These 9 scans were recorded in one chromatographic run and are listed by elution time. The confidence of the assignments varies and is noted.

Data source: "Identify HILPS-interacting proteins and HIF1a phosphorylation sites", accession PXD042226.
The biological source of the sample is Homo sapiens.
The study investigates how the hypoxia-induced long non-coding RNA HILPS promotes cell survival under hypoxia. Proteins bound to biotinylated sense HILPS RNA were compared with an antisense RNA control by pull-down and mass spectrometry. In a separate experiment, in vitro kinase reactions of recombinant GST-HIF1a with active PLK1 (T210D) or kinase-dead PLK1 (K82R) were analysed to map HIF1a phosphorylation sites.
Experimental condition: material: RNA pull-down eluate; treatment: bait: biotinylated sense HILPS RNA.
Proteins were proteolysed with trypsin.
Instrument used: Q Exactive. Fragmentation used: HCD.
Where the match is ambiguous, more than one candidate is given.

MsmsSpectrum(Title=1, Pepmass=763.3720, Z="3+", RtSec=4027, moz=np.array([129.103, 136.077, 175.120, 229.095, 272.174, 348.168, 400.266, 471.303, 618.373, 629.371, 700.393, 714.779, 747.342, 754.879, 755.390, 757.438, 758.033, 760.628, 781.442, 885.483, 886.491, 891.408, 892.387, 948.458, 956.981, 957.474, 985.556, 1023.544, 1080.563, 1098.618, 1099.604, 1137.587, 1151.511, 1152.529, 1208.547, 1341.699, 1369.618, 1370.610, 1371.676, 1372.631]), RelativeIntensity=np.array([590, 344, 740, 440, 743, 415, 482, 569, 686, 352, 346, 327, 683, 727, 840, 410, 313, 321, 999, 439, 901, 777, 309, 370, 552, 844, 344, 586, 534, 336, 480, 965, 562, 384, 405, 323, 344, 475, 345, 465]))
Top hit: GGNFGGR(+14.02)SSGPYGGGGQYFAKPR
Probability correct: 0.80
Measured neutral mass: 2287.094 Da
Peak assignments: [(136.077, "immonium Y"), (175.120, "y1"), (229.095, "b3"), (272.174, "y2"), (400.266, "y3"), (471.303, "y4"), (618.373, "y5"), (747.342, "b8"), (781.442, "y6"), (891.408, "b10"), (948.458, "y19-17^2"), (956.981, "y19^2"), (957.474, "y19^2 M+1"), (1023.544, "y9"), (1080.563, "y10"), (1137.587, "y11"), (1151.511, "b12"), (1208.547, "b13")]

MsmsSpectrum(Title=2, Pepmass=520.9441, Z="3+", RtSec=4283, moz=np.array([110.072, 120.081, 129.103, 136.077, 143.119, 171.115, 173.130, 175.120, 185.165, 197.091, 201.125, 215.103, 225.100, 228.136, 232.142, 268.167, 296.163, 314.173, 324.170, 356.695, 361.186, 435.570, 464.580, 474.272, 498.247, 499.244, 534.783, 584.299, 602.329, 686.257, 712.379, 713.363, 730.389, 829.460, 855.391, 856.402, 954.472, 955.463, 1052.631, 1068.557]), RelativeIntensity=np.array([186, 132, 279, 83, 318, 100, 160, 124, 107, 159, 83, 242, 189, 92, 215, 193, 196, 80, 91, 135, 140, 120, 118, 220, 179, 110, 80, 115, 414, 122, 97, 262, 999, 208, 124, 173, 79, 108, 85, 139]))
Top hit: GISHVIVDEIHE(+57.02)R
Probability correct: 0.65
Not ruled out: GISHVIVDEIH(+57.02)ER (0.05)
Measured neutral mass: 1559.810 Da
Peak assignments for the first candidate: [(110.072, "immonium H"), (143.119, "a2"), (171.115, "b2"), (175.120, "y1"), (361.186, "y2"), (498.247, "y3"), (954.472, "y7")]

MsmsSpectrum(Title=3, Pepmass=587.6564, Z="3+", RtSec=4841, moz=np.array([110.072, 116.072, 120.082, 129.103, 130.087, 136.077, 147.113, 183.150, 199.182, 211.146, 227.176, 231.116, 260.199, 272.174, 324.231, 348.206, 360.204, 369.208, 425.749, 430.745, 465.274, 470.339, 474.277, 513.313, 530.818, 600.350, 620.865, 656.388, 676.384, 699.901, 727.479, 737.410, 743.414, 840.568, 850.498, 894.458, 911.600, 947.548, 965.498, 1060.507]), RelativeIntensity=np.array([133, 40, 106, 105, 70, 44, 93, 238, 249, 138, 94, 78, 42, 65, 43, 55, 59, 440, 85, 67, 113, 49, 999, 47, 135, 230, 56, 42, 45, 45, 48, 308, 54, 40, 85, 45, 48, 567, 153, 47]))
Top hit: no reliable match
Measured neutral mass: 1759.947 Da

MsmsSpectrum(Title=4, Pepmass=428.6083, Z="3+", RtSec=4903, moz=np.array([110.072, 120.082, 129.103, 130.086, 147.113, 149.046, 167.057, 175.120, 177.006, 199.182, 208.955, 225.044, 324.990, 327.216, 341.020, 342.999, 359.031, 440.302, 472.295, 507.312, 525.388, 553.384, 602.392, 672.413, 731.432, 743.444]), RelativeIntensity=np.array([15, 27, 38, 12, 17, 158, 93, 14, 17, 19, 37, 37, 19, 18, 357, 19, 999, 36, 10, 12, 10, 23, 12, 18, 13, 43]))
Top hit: (+57.02)-RLLLEDLVKK
Probability correct: 0.35
Measured neutral mass: 1282.803 Da
Peak assignments: [(129.103, "y1-18"), (130.086, "y1-17"), (147.113, "y1"), (327.216, "b2"), (440.302, "b3"), (525.388, "a4"), (553.384, "b4"), (602.392, "y5"), (731.432, "y6")]

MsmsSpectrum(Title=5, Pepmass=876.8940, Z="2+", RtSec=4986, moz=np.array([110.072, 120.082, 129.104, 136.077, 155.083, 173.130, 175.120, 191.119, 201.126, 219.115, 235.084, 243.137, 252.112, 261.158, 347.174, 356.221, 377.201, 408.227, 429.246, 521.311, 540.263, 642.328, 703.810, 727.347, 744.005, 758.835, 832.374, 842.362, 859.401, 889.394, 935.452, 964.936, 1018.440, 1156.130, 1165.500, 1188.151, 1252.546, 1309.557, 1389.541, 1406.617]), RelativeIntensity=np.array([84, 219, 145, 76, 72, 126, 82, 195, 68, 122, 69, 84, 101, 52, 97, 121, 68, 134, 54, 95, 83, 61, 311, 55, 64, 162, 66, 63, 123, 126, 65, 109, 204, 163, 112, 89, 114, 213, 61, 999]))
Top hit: FAQPGSFEYE(+57.02)YAMR
Probability correct: 0.50
Not ruled out: FAQPGSFE(+57.02)YEYAMR (0.20)
Measured neutral mass: 1751.773 Da
Peak assignments for the first candidate: [(120.082, "immonium F"), (136.077, "immonium Y"), (155.083, "internal-PG"), (175.120, "y1"), (191.119, "a2"), (219.115, "b2"), (347.174, "b3"), (377.201, "y3"), (540.263, "y4"), (703.810, "y11^2"), (758.835, "y12-18^2"), (889.394, "y6"), (1018.440, "y7"), (1165.500, "y8"), (1252.546, "y9"), (1309.557, "y10"), (1406.617, "y11")]

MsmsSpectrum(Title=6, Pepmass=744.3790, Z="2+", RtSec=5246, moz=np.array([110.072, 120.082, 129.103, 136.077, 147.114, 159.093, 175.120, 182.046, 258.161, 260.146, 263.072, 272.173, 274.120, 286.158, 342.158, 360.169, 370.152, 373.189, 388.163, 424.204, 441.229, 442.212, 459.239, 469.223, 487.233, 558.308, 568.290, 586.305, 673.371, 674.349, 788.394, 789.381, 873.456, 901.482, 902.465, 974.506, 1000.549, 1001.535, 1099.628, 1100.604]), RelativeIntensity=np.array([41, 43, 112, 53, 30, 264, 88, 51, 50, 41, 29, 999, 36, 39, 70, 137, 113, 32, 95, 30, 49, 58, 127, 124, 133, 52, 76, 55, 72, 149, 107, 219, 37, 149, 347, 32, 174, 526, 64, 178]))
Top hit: GGSWVVIDSSIN(+0.98)PR
Probability correct: 0.98
Mods: deamidation on N12
Calculated mass: 1486.7416 Da
Measured neutral mass: 1486.743 Da
Residues the ladder does not order: G1-W4, S9-N12
Peak assignments: [(159.093, "immonium W"), (175.120, "y1"), (258.161, "internal-WV-28"), (272.173, "y2"), (274.120, "internal-SW"), (286.158, "internal-WV"), (360.169, "a4"), (370.152, "b4-18"), (373.189, "internal-SWV"), (388.163, "b4"), (459.239, "a5"), (469.223, "b5-18"), (487.233, "b5"), (558.308, "a6"), (568.290, "b6-18"), (586.305, "b6"), (674.349, "y6"), (789.381, "y7"), (902.465, "y8"), (1001.535, "y9"), (1100.604, "y10")]

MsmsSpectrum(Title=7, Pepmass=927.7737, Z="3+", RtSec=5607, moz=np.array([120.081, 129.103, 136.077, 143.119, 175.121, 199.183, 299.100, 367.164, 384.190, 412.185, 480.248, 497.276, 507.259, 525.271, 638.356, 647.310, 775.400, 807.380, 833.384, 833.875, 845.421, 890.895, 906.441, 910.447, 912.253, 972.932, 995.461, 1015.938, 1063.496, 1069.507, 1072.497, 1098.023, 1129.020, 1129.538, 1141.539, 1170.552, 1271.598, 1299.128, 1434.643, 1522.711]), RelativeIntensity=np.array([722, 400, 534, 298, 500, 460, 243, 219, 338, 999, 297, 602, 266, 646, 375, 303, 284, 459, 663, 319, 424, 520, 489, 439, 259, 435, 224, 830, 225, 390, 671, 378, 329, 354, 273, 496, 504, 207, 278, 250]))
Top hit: LSD(-18.01)GGLLLSYDGSSYTTYMKEEVDR
Probability correct: 0.65
Not ruled out: LS(-18.01)DGGLLLSYDGSSYTTYMKEEVDR (0.20)
Measured neutral mass: 2780.299 Da
Peak assignments for the first candidate: [(136.077, "immonium Y"), (175.121, "y1"), (299.100, "internal-SD(-18.01)GG"), (384.190, "a5"), (412.185, "b5"), (497.276, "a6"), (507.259, "b6-18"), (525.271, "b6"), (638.356, "b7"), (647.310, "y5"), (775.400, "y6"), (833.384, "y14^2"), (890.895, "y15^2"), (906.441, "y7"), (1015.938, "y17^2"), (1063.496, "y18-18^2"), (1069.507, "y8"), (1072.497, "y18^2"), (1129.020, "y19^2"), (1170.552, "y9"), (1271.598, "y10")]

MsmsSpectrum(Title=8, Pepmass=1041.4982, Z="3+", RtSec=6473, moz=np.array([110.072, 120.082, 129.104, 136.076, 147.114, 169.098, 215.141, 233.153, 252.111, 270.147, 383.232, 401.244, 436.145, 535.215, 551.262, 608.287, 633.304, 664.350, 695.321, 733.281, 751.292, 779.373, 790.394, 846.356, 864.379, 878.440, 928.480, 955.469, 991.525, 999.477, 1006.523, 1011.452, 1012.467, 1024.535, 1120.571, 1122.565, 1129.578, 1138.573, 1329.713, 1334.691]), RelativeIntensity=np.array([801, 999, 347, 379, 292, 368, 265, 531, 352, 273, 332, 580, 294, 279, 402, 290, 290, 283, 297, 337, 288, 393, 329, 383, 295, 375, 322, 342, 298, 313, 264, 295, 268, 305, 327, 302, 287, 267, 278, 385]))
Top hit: HNQVESIFLSAIDMYGHQFC(+57.02)IENLQ(+0.98)K
Probability correct: 0.20
Not ruled out: HNQVESIFLSAIDMYGHQ(+0.98)FC(+57.02)IENLQK (0.15); HNQVESIFLSAIDMYGHQFC(+57.02)IEN(+0.98)LQK (0.10); HNQVESIFLSAIDMYGHQFC(+57.02)IENLQK via the M+1 peak (0.05)
Measured neutral mass: 3121.473 Da
Peak assignments for the first candidate: [(110.072, "immonium H"), (120.082, "immonium F"), (129.104, "y1-18"), (136.076, "immonium Y"), (147.114, "y1"), (252.111, "b2"), (608.287, "b5"), (695.321, "b6"), (790.394, "b7-18"), (955.469, "b8"), (1138.573, "b10-17")]

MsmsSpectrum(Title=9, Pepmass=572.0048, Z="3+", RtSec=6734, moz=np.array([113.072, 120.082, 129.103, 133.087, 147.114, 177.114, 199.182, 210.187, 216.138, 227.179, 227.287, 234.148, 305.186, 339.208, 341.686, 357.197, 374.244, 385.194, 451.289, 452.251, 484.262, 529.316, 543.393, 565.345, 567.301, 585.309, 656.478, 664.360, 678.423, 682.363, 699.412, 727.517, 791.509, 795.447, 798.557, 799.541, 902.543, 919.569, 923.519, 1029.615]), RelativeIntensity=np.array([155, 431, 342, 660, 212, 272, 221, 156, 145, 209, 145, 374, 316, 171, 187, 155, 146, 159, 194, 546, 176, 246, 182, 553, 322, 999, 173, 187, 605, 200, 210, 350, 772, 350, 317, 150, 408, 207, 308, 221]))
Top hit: GMT(-18.01)LVTPLQLLLFASK
Probability correct: 0.60
Not ruled out: GMTLVT(-18.01)PLQLLLFASK (0.20)
Measured neutral mass: 1712.993 Da
Peak assignments for the first candidate: [(120.082, "immonium F"), (129.103, "y1-18"), (147.114, "y1"), (199.182, "internal-LL-28"), (216.138, "y2-18"), (227.179, "internal-LL"), (234.148, "y2"), (305.186, "y3"), (357.197, "a4"), (374.244, "internal-LLF"), (385.194, "b4"), (451.289, "y8-18^2"), (452.251, "y4"), (484.262, "b5"), (565.345, "y5"), (567.301, "b6-18"), (585.309, "b6"), (664.360, "b7-18"), (678.423, "y6"), (682.363, "b7"), (791.509, "y7"), (795.447, "b8"), (902.543, "y8-17"), (919.569, "y8"), (923.519, "b9")]